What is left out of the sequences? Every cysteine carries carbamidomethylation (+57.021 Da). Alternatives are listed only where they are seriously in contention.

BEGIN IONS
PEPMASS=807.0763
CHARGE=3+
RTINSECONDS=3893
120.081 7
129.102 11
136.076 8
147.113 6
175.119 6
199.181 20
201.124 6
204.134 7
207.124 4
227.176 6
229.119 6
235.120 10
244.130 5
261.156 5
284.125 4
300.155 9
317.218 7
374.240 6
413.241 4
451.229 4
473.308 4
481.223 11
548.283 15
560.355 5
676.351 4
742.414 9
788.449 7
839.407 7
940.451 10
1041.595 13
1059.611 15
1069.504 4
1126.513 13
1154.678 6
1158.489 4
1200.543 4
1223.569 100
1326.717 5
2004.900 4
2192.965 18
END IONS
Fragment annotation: y1 (175.119), y3 (451.229), y4 (548.283), y5 (676.351), y6 (839.407), y7 (940.451), y8 (1069.504), y9 (1126.513), y10 (1223.569), b2 (229.119), b3 (300.155), b4 (413.241), a2 (201.124), internal IL-CO (199.181), internal IL (227.176), internal PGE (284.125), Imm-F (120.081), Imm-Y (136.076)
Peptide matches:
1. VEAILTAQEQIPGETYQPFER, probability 99%
Molecular formula: C108H167N27O36 | Bonds covered: 12 of 20 | Measured neutral mass: 2418.207 Da

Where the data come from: Protein cleavage by trypsin. Acquisition instrument: Orbitrap Exploris 480.